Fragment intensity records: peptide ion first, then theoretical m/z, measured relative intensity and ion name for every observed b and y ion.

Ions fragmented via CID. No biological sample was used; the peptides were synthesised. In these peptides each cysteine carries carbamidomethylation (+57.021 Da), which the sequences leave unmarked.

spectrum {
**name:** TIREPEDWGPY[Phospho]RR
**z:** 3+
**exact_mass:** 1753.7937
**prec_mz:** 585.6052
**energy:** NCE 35
336.155 (9) "y4^2+"
364.666 (9) "y5^2+"
371.240 (1) "b3"
457.705 (100) "y6^2+"
500.283 (5) "b4"
514.246 (2) "b8^2+"
515.219 (8) "y7^2+"
542.757 (2) "b9^2+"
574.250 (2) "y3"
579.740 (7) "y8^2+"
628.266 (6) "y9^2+"
671.302 (7) "y4"
726.378 (6) "b6"
728.324 (6) "y5"
770.838 (1) "y11^2+"
790.848 (1) "b12^2+"
841.405 (50) "b7"
1027.484 (3) "b8"
1084.506 (2) "b9"
}

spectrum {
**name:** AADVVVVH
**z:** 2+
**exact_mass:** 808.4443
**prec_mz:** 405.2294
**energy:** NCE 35
143.081 (25) "b2"
156.077 (15) "y1"
255.145 (8) "y2"
258.108 (23) "b3"
276.679 (2) "y5^2+"
334.192 (6) "y6^2+"
354.214 (37) "y3"
357.177 (51) "b4"
369.711 (6) "y7^2+"
453.282 (97) "y4"
456.245 (27) "b5"
552.350 (25) "y5"
555.314 (7) "b6"
654.382 (6) "b7"
667.377 (100) "y6"
738.414 (2) "y7"
}

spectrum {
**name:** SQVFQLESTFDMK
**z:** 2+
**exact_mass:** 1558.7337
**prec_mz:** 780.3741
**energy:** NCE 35
278.153 (12) "y2"
315.166 (29) "b3"
393.180 (18) "y3"
429.189 (3) "y7^2+"
462.235 (13) "b4"
485.731 (6) "y8^2+"
540.249 (25) "y4"
549.760 (3) "y9^2+"
590.293 (23) "b5"
623.295 (6) "y10^2+"
641.296 (27) "y5"
672.829 (14) "y11^2+"
703.377 (43) "b6"
728.328 (76) "y6"
736.858 (15) "y12^2+"
832.420 (33) "b7"
857.371 (85) "y7"
919.452 (11) "b8"
970.455 (69) "y8"
1020.500 (13) "b9"
1098.514 (50) "y9"
1167.568 (9) "b10"
1245.582 (100) "y10"
1282.595 (17) "b11"
1344.650 (52) "y11"
1413.635 (14) "b12"
}